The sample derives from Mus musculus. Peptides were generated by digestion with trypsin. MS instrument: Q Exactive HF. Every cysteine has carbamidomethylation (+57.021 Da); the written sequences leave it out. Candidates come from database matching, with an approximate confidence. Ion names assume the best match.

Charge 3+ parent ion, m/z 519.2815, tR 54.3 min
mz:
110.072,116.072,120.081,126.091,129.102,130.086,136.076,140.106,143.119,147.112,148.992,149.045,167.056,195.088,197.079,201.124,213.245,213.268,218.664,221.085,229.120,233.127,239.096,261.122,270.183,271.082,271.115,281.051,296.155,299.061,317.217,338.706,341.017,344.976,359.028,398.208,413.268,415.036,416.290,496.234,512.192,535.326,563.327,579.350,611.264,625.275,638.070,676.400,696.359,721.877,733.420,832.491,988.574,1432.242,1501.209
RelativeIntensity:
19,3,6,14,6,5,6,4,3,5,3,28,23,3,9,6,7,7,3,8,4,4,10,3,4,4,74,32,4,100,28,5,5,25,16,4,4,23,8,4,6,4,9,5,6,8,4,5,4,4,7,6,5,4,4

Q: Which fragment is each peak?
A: 110.072 (imm(H)), 126.091 (imm(K(ac)-NH3)), 129.102 (y1-H2O), 130.086 (y1-NH3), 136.076 (imm(Y)), 143.119 (imm(K(ac))), 147.112 (y1), 201.124 (a2), 229.120 (b2), 317.217 (y2), 338.706 (y5^2), 416.290 (y3), 563.327 (y10^2), 579.350 (y4), 625.275 (b6), 676.400 (y5), 696.359 (b13-H2O^2), 721.877 (y13^2), 733.420 (y6), 832.491 (y7), 988.574 (y9)

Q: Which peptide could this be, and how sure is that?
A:
#1 IDAMHGVVGPYVK[+42.0106]K (99%)

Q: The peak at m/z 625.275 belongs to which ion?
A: The ion b6 accounts for m/z 625.275: the first 6 residues (IDAMHG), charge 1+.